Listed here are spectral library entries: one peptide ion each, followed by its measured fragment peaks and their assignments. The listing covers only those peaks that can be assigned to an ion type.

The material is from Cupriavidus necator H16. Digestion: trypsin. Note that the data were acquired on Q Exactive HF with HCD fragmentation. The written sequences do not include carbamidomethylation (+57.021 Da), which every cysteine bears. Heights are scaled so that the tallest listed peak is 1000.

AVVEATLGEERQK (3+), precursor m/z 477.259
  (102.055, 40) [Imm-E]
  (129.102, 351) [y(1)-H2O]
  (130.087, 46) [y(1)-NH3]
  (143.118, 1000) [a(2)]
  (147.113, 145) [y(1)]
  (171.113, 488) [b(2)]
  (173.093, 52) [internal-AT]
  (201.124, 231) [internal-VE-CO]
  (229.118, 270) [internal-VE]
  (284.124, 87) [internal-EAT-H2O]
  (300.155, 113) [internal-VEA]
  (302.135, 36) [internal-EAT]
  (401.202, 27) [internal-VEAT]
  (430.238, 27) [y(7)^2+]
  (431.272, 41) [y(3)]
  (480.760, 128) [y(8)^2+]
  (516.278, 348) [y(9)^2+]
  (560.314, 54) [y(4)]
  (571.795, 157) [y(10)-H2O^2+]
  (580.799, 391) [y(10)^2+]
  (630.334, 512) [y(11)^2+]
  (689.359, 82) [y(5)]
  (729.349, 28) [y(6)-NH3]
  (746.379, 447) [y(6)]
  (859.460, 180) [y(7)]
  (960.511, 147) [y(8)]
  (1031.547, 193) [y(9)]
Confidence: 0.99

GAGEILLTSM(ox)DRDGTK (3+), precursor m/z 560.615
  (129.066, 561) [b(2)]
  (129.102, 993) [y(1)-H2O]
  (130.086, 545) [y(1)-NH3]
  (147.113, 891) [y(1)]
  (186.088, 506) [b(3)]
  (287.135, 319) [a(4)]
  (300.155, 470) [internal-GEI]
  (305.181, 299) [y(3)]
  (315.130, 463) [b(4)]
  (481.730, 282) [y(9)-CH4SO^2+]
  (513.730, 568) [y(9)^2+]
  (538.272, 261) [y(10)-CH4SO^2+]
  (570.272, 747) [y(10)^2+]
  (594.816, 328) [y(11)-CH4SO^2+]
  (626.815, 1000) [y(11)^2+]
  (651.359, 242) [y(12)-CH4SO^2+]
  (683.357, 542) [y(12)^2+]
  (744.391, 362) [y(14)-CH4SO^2+]
  (776.387, 523) [y(14)^2+]
  (925.403, 289) [y(8)]
  (962.455, 325) [y(9)-CH4SO]
  (1026.453, 508) [y(9)]
  (1139.538, 329) [y(10)]
Confidence: 0.99

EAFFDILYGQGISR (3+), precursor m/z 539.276
  (120.081, 647) [Imm-F]
  (136.076, 1000) [Imm-Y]
  (173.092, 81) [a(2)]
  (175.119, 108) [y(1)]
  (183.077, 41) [b(2)-H2O]
  (186.087, 77) [internal-GQ]
  (199.181, 30) [internal-IL-CO]
  (201.087, 77) [b(2)]
  (201.124, 80) [internal-IS]
  (219.113, 37) [internal-AF]
  (221.092, 62) [internal-YG]
  (227.175, 29) [internal-IL]
  (229.118, 62) [internal-DI]
  (245.124, 48) [y(2)-NH3]
  (249.160, 63) [internal-LY-CO]
  (262.151, 141) [y(2)]
  (263.103, 73) [internal-FD]
  (267.149, 49) [internal-FF-CO]
  (271.656, 60) [y(5)-H2O^2+]
  (277.155, 34) [internal-LY]
  (295.144, 33) [internal-FF]
  (330.145, 76) [b(3)-H2O]
  (342.203, 35) [internal-DIL]
  (348.156, 61) [b(3)]
  (349.151, 33) [internal-YGQ]
  (375.235, 53) [y(3)]
  (376.187, 71) [internal-FDI]
  (390.703, 28) [y(7)^2+]
  (410.171, 247) [internal-FFD]
  (415.231, 25) [y(4)-NH3]
  (432.256, 456) [y(4)]
  (477.213, 46) [b(4)-H2O]
  (481.208, 57) [internal-AFFD]
  (523.255, 30) [internal-FFDI]
  (543.288, 57) [y(5)-NH3]
  (560.315, 176) [y(5)]
  (592.240, 203) [b(5)-H2O]
  (600.309, 101) [y(6)-NH3]
  (610.251, 137) [b(5)]
  (617.336, 889) [y(6)]
  (695.340, 39) [a(6)]
  (705.323, 57) [b(6)-H2O]
  (723.335, 110) [b(6)]
  (763.375, 62) [y(7)-NH3]
  (780.400, 739) [y(7)]
  (836.420, 35) [b(7)]
  (893.485, 129) [y(8)]
  (1121.594, 25) [y(10)]
Confidence: 0.99

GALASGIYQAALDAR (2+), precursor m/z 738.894
  (136.076, 199) [Imm-Y]
  (175.119, 296) [y(1)]
  (216.098, 585) [internal-ASG]
  (242.150, 832) [b(3)]
  (246.156, 685) [y(2)]
  (258.145, 284) [internal-SGI]
  (313.187, 184) [b(4)]
  (545.306, 196) [y(5)]
  (616.342, 340) [y(6)]
  (744.400, 333) [y(7)]
  (907.464, 1000) [y(8)]
  (1020.548, 233) [y(9)]
  (1077.570, 644) [y(10)]
  (1164.602, 873) [y(11)]
  (1235.641, 342) [y(12)]
Confidence: 0.99

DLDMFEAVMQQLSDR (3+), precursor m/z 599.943
  (175.119, 348) [y(1)]
  (201.086, 45) [internal-EA]
  (201.124, 1000) [a(2)]
  (219.080, 85) [internal-DM-CO]
  (229.118, 334) [b(2)]
  (247.075, 113) [internal-DM]
  (249.123, 53) [internal-FE-CO]
  (260.107, 132) [internal-MQ]
  (277.119, 177) [internal-FE]
  (290.146, 64) [y(2)]
  (300.155, 128) [internal-EAV]
  (344.145, 512) [b(3)]
  (348.155, 195) [internal-FEA]
  (364.688, 91) [y(6)-H2O^2+]
  (377.178, 370) [y(3)]
  (388.162, 46) [internal-MQQ]
  (394.143, 62) [internal-DMF]
  (408.158, 57) [internal-MFE]
  (430.698, 47) [y(7)-NH3^2+]
  (439.213, 55) [y(7)^2+]
  (475.183, 48) [b(4)]
  (479.196, 50) [internal-MFEA]
  (490.262, 374) [y(4)]
  (523.186, 64) [internal-DMFE]
  (618.320, 425) [y(5)]
  (622.253, 56) [b(5)]
  (728.370, 52) [y(6)-H2O]
  (729.354, 180) [y(6)-NH3]
  (746.379, 484) [y(6)]
  (751.297, 69) [b(6)]
  (822.334, 128) [b(7)]
  (877.420, 542) [y(7)]
  (921.395, 47) [b(8)]
  (976.486, 156) [y(8)]
  (1047.524, 183) [y(9)]
  (1176.568, 85) [y(10)]
Confidence: 0.99